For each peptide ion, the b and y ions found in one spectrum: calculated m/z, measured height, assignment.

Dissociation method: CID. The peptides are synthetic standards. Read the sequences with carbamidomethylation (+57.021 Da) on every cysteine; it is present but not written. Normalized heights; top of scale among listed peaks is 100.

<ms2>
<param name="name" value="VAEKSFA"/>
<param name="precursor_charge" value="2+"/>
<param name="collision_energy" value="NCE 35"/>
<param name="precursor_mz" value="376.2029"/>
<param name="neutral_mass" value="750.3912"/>
<ms2>
<p x="171.113" ab="35" ion="b2"/>
<p x="237.123" ab="2" ion="y2"/>
<p x="291.150" ab="2" ion="y5++"/>
<p x="300.155" ab="3" ion="b3"/>
<p x="324.155" ab="1" ion="y3"/>
<p x="326.669" ab="8" ion="y6++"/>
<p x="331.679" ab="5" ion="b6++"/>
<p x="452.250" ab="8" ion="y4"/>
<p x="515.282" ab="2" ion="b5"/>
<p x="581.293" ab="100" ion="y5"/>
<p x="652.330" ab="34" ion="y6"/>
<p x="662.351" ab="10" ion="b6"/>
</ms2>
</ms2>

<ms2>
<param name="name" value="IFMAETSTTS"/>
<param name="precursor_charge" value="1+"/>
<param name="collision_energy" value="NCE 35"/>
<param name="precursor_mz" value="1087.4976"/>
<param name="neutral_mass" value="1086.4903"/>
<ms2>
<p x="463.237" ab="3" ion="b4"/>
<p x="496.225" ab="3" ion="y5"/>
<p x="592.280" ab="16" ion="b5"/>
<p x="625.268" ab="2" ion="y6"/>
<p x="693.328" ab="24" ion="b6"/>
<p x="696.305" ab="7" ion="y7"/>
<p x="780.360" ab="19" ion="b7"/>
<p x="827.345" ab="16" ion="y8"/>
<p x="881.407" ab="41" ion="b8"/>
<p x="982.455" ab="100" ion="b9"/>
</ms2>
</ms2>

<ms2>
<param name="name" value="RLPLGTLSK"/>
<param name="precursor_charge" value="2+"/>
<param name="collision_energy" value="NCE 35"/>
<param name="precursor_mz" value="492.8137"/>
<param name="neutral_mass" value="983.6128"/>
<ms2>
<p x="147.113" ab="10" ion="y1"/>
<p x="234.145" ab="53" ion="y2"/>
<p x="253.153" ab="2" ion="y5++"/>
<p x="270.192" ab="12" ion="b2"/>
<p x="319.703" ab="4" ion="b6++"/>
<p x="347.229" ab="14" ion="y3"/>
<p x="358.221" ab="2" ion="y7++"/>
<p x="367.245" ab="8" ion="b3"/>
<p x="376.245" ab="3" ion="b7++"/>
<p x="419.761" ab="13" ion="b8++"/>
<p x="448.277" ab="5" ion="y4"/>
<p x="480.329" ab="20" ion="b4"/>
<p x="505.298" ab="10" ion="y5"/>
<p x="537.351" ab="15" ion="b5"/>
<p x="618.382" ab="2" ion="y6"/>
<p x="638.398" ab="51" ion="b6"/>
<p x="715.435" ab="24" ion="y7"/>
<p x="751.482" ab="100" ion="b7"/>
<p x="828.519" ab="10" ion="y8"/>
<p x="838.515" ab="68" ion="b8"/>
</ms2>
</ms2>

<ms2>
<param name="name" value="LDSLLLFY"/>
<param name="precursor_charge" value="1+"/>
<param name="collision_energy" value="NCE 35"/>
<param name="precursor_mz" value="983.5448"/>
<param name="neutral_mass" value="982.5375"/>
<ms2>
<p x="316.150" ab="3" ion="b3"/>
<p x="329.150" ab="2" ion="y2"/>
<p x="429.234" ab="7" ion="b4"/>
<p x="442.234" ab="2" ion="y3"/>
<p x="542.318" ab="28" ion="b5"/>
<p x="555.318" ab="3" ion="y4"/>
<p x="655.403" ab="49" ion="b6"/>
<p x="668.402" ab="2" ion="y5"/>
<p x="755.434" ab="2" ion="y6"/>
<p x="802.471" ab="100" ion="b7"/>
</ms2>
</ms2>

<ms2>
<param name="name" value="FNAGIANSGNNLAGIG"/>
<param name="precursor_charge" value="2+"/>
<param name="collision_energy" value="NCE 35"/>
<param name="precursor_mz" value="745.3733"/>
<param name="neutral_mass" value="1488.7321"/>
<ms2>
<p x="246.145" ab="12" ion="y3"/>
<p x="317.182" ab="12" ion="y4"/>
<p x="333.156" ab="6" ion="b3"/>
<p x="390.177" ab="6" ion="b4"/>
<p x="430.266" ab="12" ion="y5"/>
<p x="503.261" ab="65" ion="b5"/>
<p x="544.309" ab="12" ion="y6"/>
<p x="574.298" ab="41" ion="b6"/>
<p x="688.341" ab="53" ion="b7"/>
<p x="715.373" ab="59" ion="y8"/>
<p x="775.373" ab="24" ion="b8"/>
<p x="802.405" ab="35" ion="y9"/>
<p x="832.395" ab="6" ion="b9"/>
<p x="916.448" ab="47" ion="y10"/>
<p x="946.438" ab="24" ion="b10"/>
<p x="987.485" ab="94" ion="y11"/>
<p x="1060.481" ab="12" ion="b11"/>
<p x="1157.591" ab="6" ion="y13"/>
<p x="1173.565" ab="35" ion="b12"/>
<p x="1228.628" ab="12" ion="y14"/>
<p x="1244.602" ab="53" ion="b13"/>
<p x="1301.623" ab="100" ion="b14"/>
</ms2>
</ms2>

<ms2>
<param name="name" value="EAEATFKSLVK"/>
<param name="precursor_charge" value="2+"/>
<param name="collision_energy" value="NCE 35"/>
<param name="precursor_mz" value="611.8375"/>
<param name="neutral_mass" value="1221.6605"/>
<ms2>
<p x="201.087" ab="12" ion="b2"/>
<p x="446.297" ab="50" ion="y4"/>
<p x="447.276" ab="50" ion="y8++"/>
<p x="511.798" ab="75" ion="y9++"/>
<p x="547.316" ab="50" ion="y10++"/>
<p x="574.392" ab="38" ion="y5"/>
<p x="721.461" ab="75" ion="y6"/>
<p x="822.508" ab="100" ion="y7"/>
<p x="893.545" ab="88" ion="y8"/>
<p x="977.494" ab="25" ion="b9"/>
<p x="1022.588" ab="25" ion="y9"/>
<p x="1076.562" ab="50" ion="b10"/>
</ms2>
</ms2>

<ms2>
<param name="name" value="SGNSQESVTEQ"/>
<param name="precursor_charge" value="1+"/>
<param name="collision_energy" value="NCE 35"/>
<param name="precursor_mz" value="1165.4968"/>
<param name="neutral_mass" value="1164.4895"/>
<ms2>
<p x="474.194" ab="1" ion="b5"/>
<p x="476.235" ab="4" ion="y4"/>
<p x="563.267" ab="5" ion="y5"/>
<p x="603.237" ab="19" ion="b6"/>
<p x="690.269" ab="7" ion="b7"/>
<p x="692.310" ab="9" ion="y6"/>
<p x="789.337" ab="74" ion="b8"/>
<p x="820.368" ab="5" ion="y7"/>
<p x="890.385" ab="22" ion="b9"/>
<p x="907.400" ab="5" ion="y8"/>
<p x="1019.428" ab="100" ion="b10"/>
<p x="1021.443" ab="4" ion="y9"/>
<p x="1078.465" ab="5" ion="y10"/>
</ms2>
</ms2>

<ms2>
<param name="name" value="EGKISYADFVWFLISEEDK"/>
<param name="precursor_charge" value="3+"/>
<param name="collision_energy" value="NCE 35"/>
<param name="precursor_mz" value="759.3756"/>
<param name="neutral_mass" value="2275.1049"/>
<ms2>
<p x="262.140" ab="14" ion="y2"/>
<p x="375.195" ab="12" ion="b7++"/>
<p x="391.182" ab="12" ion="y3"/>
<p x="506.243" ab="4" ion="b9++"/>
<p x="515.282" ab="2" ion="b5"/>
<p x="520.225" ab="42" ion="y4"/>
<p x="555.777" ab="10" ion="b10++"/>
<p x="583.790" ab="10" ion="y9++"/>
<p x="607.257" ab="54" ion="y5"/>
<p x="633.324" ab="4" ion="y10++"/>
<p x="648.817" ab="18" ion="b11++"/>
<p x="678.346" ab="4" ion="b6"/>
<p x="706.858" ab="6" ion="y11++"/>
<p x="720.341" ab="36" ion="y6"/>
<p x="722.351" ab="18" ion="b12++"/>
<p x="778.893" ab="12" ion="b13++"/>
<p x="833.425" ab="20" ion="y7"/>
<p x="835.435" ab="40" ion="b14++"/>
<p x="864.410" ab="6" ion="b8"/>
<p x="878.951" ab="44" ion="b15++"/>
<p x="924.938" ab="2" ion="y15++"/>
<p x="943.472" ab="10" ion="b16++"/>
<p x="980.494" ab="22" ion="y8"/>
<p x="981.480" ab="18" ion="y16++"/>
<p x="1007.993" ab="100" ion="b17++"/>
<p x="1011.478" ab="8" ion="b9"/>
<p x="1065.507" ab="16" ion="b18++"/>
<p x="1110.547" ab="14" ion="b10"/>
<p x="1166.573" ab="16" ion="y9"/>
</ms2>
</ms2>

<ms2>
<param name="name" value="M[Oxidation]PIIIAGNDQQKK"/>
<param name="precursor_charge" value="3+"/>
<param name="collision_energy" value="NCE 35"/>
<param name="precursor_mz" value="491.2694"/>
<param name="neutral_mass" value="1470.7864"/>
<ms2>
<p x="147.113" ab="3" ion="y1"/>
<p x="245.095" ab="2" ion="b2"/>
<p x="266.166" ab="3" ion="y4++"/>
<p x="275.208" ab="1" ion="y2"/>
<p x="358.180" ab="6" ion="b3"/>
<p x="380.701" ab="2" ion="y6++"/>
<p x="403.266" ab="1" ion="y3"/>
<p x="409.212" ab="7" ion="y7++"/>
<p x="444.730" ab="22" ion="y8++"/>
<p x="501.272" ab="24" ion="y9++"/>
<p x="531.325" ab="2" ion="y4"/>
<p x="557.814" ab="19" ion="y10++"/>
<p x="584.348" ab="3" ion="b5"/>
<p x="614.356" ab="34" ion="y11++"/>
<p x="646.352" ab="2" ion="y5"/>
<p x="655.385" ab="3" ion="b6"/>
<p x="662.883" ab="100" ion="y12++"/>
<p x="663.348" ab="69" ion="b12++"/>
<p x="817.416" ab="2" ion="y7"/>
<p x="888.453" ab="1" ion="y8"/>
</ms2>
</ms2>

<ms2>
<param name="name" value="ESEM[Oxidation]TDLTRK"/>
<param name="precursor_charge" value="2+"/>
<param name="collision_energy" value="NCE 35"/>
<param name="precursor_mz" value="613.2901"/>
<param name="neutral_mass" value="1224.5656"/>
<ms2>
<p x="303.214" ab="8" ion="y2"/>
<p x="404.262" ab="15" ion="y3"/>
<p x="440.731" ab="23" ion="y7++"/>
<p x="505.253" ab="31" ion="y8++"/>
<p x="517.346" ab="100" ion="y4"/>
<p x="540.237" ab="8" ion="b9++"/>
<p x="548.769" ab="62" ion="y9++"/>
<p x="632.373" ab="23" ion="y5"/>
<p x="709.234" ab="15" ion="b6"/>
<p x="733.420" ab="31" ion="y6"/>
<p x="880.456" ab="15" ion="y7"/>
<p x="1079.467" ab="23" ion="b9"/>
</ms2>
</ms2>

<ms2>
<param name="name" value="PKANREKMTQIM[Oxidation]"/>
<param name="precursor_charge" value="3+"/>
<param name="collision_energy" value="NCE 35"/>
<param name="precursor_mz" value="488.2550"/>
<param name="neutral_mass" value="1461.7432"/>
<ms2>
<p x="149.100" ab="2" ion="b3++"/>
<p x="166.053" ab="18" ion="y1"/>
<p x="226.155" ab="9" ion="b2"/>
<p x="279.137" ab="11" ion="y2"/>
<p x="348.693" ab="1" ion="b6++"/>
<p x="384.193" ab="1" ion="y6++"/>
<p x="407.196" ab="4" ion="y3"/>
<p x="412.741" ab="5" ion="b7++"/>
<p x="448.714" ab="2" ion="y7++"/>
<p x="478.261" ab="5" ion="b8++"/>
<p x="508.244" ab="1" ion="y4"/>
<p x="526.765" ab="1" ion="y8++"/>
<p x="528.785" ab="5" ion="b9++"/>
<p x="567.336" ab="2" ion="b5"/>
<p x="583.786" ab="16" ion="y9++"/>
<p x="592.814" ab="32" ion="b10++"/>
<p x="619.305" ab="82" ion="y10++"/>
<p x="639.284" ab="1" ion="y5"/>
<p x="649.356" ab="100" ion="b11++"/>
<p x="683.352" ab="39" ion="y11++"/>
<p x="696.379" ab="2" ion="b6"/>
</ms2>
</ms2>

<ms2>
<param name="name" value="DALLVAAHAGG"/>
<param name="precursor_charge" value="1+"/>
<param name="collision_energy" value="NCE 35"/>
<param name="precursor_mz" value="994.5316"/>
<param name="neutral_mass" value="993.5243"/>
<ms2>
<p x="341.157" ab="7" ion="y4"/>
<p x="412.194" ab="4" ion="y5"/>
<p x="413.239" ab="1" ion="b4"/>
<p x="483.231" ab="8" ion="y6"/>
<p x="512.308" ab="2" ion="b5"/>
<p x="582.299" ab="4" ion="y7"/>
<p x="583.345" ab="6" ion="b6"/>
<p x="654.382" ab="14" ion="b7"/>
<p x="695.383" ab="2" ion="y8"/>
<p x="791.441" ab="44" ion="b8"/>
<p x="808.468" ab="2" ion="y9"/>
<p x="862.478" ab="100" ion="b9"/>
<p x="879.505" ab="5" ion="y10"/>
<p x="919.500" ab="35" ion="b10"/>
</ms2>
</ms2>